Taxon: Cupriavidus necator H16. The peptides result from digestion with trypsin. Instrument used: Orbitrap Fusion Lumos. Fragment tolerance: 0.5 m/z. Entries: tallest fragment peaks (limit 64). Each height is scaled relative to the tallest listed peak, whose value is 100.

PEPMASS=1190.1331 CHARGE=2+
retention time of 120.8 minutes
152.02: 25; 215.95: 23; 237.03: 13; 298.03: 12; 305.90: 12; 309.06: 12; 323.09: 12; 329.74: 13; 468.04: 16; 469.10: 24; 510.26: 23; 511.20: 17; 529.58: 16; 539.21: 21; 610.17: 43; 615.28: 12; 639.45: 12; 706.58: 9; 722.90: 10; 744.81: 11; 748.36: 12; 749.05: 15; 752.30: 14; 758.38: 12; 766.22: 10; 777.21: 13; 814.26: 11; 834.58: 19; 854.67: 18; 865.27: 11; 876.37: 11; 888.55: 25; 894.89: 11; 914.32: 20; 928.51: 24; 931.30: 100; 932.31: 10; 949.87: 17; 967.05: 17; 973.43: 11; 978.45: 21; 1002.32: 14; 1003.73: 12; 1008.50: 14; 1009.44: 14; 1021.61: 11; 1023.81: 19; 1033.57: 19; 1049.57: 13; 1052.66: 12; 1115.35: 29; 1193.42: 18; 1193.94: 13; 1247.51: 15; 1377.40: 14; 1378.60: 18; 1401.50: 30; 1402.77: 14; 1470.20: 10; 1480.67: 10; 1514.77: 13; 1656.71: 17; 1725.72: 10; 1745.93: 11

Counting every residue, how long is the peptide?
Peptide length = 25 residues.

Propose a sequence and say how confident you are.
IAAPEAGIAALGTQLAPGPAVSKEM[Oxidation]
Confidence: almost certain
Next best: nothing close

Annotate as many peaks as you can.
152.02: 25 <?>; 215.95: 23 <?>; 237.03: 13 <?>; 298.03: 12 <?>; 305.90: 12 <?>; 309.06: 12 <?>; 323.09: 12 <?>; 329.74: 13 <?>; 468.04: 16 <?>; 469.10: 24 <?>; 510.26: 23 <?>; 511.20: 17 <?>; 529.58: 16 <?>; 539.21: 21 <?>; 610.17: 43 <b7>; 615.28: 12 <?>; 639.45: 12 <?>; 706.58: 9 <?>; 722.90: 10 <?>; 744.81: 11 <?>; 748.36: 12 <?>; 749.05: 15 <?>; 752.30: 14 <?>; 758.38: 12 <?>; 766.22: 10 <a9>; 777.21: 13 <y7>; 814.26: 11 <?>; 834.58: 19 <?>; 854.67: 18 <?>; 865.27: 11 <b10>; 876.37: 11 <?>; 888.55: 25 <?>; 894.89: 11 <?>; 914.32: 20 <y9-NH3 or y19++>; 928.51: 24 <?>; 931.30: 100 <y9>; 932.31: 10 <y9 13C>; 949.87: 17 <?>; 967.05: 17 <?>; 973.43: 11 <?>; 978.45: 21 <b11>; 1002.32: 14 <y10>; 1003.73: 12 <?>; 1008.50: 14 <?>; 1009.44: 14 <?>; 1021.61: 11 <?>; 1023.81: 19 <?>; 1033.57: 19 <?>; 1049.57: 13 <?>; 1052.66: 12 <?>; 1115.35: 29 <y11>; 1193.42: 18 <?>; 1193.94: 13 <?>; 1247.51: 15 <b14-NH3>; 1377.40: 14 <?>; 1378.60: 18 <?>; 1401.50: 30 <y14>; 1402.77: 14 <?>; 1470.20: 10 <?>; 1480.67: 10 <?>; 1514.77: 13 <y15>; 1656.71: 17 <y17>; 1725.72: 10 <?>; 1745.93: 11 <?>

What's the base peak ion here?
m/z 931.30 is identified as y9, representing the last 9 residues (PGPAVSKEM), charge 1+.

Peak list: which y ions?
y7, y9, y10, y11, y14, y15 and y17.

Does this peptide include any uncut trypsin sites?
1 skipped, after K23.